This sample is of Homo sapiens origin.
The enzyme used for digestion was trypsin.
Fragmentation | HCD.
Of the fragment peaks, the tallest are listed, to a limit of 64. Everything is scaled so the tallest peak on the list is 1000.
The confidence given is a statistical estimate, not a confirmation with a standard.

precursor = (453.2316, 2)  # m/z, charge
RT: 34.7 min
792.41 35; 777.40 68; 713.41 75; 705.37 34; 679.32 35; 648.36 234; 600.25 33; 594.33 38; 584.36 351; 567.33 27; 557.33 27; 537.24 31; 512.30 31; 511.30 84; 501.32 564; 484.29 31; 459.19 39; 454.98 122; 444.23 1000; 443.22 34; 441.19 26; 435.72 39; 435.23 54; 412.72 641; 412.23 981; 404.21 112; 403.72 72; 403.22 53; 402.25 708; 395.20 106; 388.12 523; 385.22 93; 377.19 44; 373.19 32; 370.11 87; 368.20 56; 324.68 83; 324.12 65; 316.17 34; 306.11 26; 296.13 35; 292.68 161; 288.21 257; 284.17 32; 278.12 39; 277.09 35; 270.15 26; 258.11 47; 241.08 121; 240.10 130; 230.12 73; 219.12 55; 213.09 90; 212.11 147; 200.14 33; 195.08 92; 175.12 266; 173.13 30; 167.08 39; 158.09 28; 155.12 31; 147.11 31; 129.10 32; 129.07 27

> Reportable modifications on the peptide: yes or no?
Yes. Modification list: oxidation on M3.

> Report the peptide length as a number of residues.
Residue count: 7.

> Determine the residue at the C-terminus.
It is arginine (R).

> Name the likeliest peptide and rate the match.
QEM(+15.99)VNLR (confidence 99%)

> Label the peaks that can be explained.
y1-NH3 (158.09), y1 (175.12), a2 (230.12), b2-H2O (240.10), b2-NH3 (241.08), b2 (258.11), int(EM(+15.99)) (277.09), y2 (288.21), y5-CH4SO 2+ (292.68), y5-NH3 2+ (316.17), y5 2+ (324.68), y3-NH3 (385.22), b3-NH3 (388.12), y3 (402.25), p-H2O 2+ (444.23), y4-NH3 (484.29), y4 (501.32), y5-CH4SO (584.36), b5-H2O (600.25), y5 (648.36), y6 (777.40)